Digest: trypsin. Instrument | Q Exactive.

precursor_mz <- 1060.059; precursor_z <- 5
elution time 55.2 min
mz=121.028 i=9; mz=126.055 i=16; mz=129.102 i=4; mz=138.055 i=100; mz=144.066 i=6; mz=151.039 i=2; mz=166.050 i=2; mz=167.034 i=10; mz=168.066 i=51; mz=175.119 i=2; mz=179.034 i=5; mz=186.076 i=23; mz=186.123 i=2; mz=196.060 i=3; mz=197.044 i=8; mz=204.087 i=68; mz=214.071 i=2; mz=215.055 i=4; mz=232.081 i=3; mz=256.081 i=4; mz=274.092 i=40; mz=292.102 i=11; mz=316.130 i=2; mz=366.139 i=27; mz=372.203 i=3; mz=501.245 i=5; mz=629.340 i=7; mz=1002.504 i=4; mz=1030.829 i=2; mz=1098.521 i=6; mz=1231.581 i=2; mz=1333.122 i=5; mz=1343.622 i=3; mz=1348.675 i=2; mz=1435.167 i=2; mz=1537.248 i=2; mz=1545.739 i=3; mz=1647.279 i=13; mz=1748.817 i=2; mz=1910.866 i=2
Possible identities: unknown
Precursor neutral mass: 5295.259 Da